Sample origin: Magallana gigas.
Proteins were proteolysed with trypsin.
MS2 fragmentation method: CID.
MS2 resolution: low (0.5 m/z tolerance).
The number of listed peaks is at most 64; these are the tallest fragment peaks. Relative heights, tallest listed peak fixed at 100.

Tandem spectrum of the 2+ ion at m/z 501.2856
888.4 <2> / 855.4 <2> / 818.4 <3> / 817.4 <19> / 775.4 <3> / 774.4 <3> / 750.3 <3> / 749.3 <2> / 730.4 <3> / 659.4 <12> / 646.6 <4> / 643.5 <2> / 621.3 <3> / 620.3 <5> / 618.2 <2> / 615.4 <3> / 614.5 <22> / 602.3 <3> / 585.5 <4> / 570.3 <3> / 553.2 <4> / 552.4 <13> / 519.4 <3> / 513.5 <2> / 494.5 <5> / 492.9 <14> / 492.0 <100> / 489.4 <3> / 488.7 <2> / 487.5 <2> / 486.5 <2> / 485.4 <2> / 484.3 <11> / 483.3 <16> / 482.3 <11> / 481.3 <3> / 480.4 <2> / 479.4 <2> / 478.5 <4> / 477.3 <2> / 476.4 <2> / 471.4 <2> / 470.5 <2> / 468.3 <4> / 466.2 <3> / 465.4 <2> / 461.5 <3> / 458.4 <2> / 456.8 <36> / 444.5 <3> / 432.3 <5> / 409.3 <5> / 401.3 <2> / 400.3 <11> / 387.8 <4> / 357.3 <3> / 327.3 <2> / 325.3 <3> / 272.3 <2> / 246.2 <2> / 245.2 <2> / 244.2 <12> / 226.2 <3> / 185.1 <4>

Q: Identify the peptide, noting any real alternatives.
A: LASAGVAGEVK
Estimated probability: 99%

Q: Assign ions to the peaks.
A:
- b2+, 185.1
- a3+, 244.2
- y2+, 246.2
- b3+, 272.3
- b5+ or y9-H2O++, 400.3
- y9++, 409.3
- y4+, 432.3
- b6-H2O+, 481.3
- prec-H2O++, 492.0
- b7-H2O+, 552.4
- b7+, 570.3
- y6+, 602.3
- y7+, 659.4
- y8+, 730.4
- y9+, 817.4
- y9+ iso1, 818.4
- b10+, 855.4